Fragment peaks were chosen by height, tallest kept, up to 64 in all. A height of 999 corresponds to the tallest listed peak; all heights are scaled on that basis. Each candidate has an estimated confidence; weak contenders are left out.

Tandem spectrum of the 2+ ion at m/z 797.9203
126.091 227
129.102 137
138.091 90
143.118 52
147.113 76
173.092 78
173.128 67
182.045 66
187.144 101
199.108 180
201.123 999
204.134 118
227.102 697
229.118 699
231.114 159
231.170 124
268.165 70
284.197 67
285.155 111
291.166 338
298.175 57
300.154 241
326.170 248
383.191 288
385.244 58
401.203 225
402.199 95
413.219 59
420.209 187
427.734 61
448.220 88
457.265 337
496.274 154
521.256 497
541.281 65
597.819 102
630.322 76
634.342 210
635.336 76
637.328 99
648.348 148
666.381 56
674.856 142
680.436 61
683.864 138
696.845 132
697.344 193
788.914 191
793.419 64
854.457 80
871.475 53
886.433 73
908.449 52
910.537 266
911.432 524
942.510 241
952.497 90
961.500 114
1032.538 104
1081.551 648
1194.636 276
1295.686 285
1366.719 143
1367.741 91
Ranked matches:
#1 DIATLK[Acetyl]NYITESGK: 90%
Theoretical neutral mass: 1593.8250 Da
Mass error: +0.7 ppm
Intensity explained: 61%
Bonds covered: 10 of 13
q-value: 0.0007
Precursor neutral mass: 1593.826 Da
Order not shown by the fragments: D1-I2, K6-Y8
Peaks accounted for:
126.091: immonium K(ac)-NH3
129.102: y1-H2O
143.118: immonium K(ac)
147.113: y1
173.092: int. AT
201.123: a2
204.134: y2
229.118: b2
284.197: int. LK[Acetyl]
285.155: int. K[Acetyl]N
291.166: y3
300.154: b3
383.191: b4-H2O
385.244: int. TLK[Acetyl]
401.203: b4
402.199: y4-H2O
420.209: y4
448.220: int. K[Acetyl]NY
496.274: b5-H2O
521.256: y5
541.281: y9 2+
597.819: y10 2+
634.342: y6
648.348: y11 2+
666.381: b6-H2O
674.856: y12-H2O 2+
683.864: y12 2+
788.914: p-H2O 2+
961.500: b8
1081.551: y9
1194.636: y10
1295.686: y11
1366.719: y12

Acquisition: Sample conditions: method: data-dependent acquisition. Proteins were proteolysed with trypsin. MS2 fragmentation method: HCD.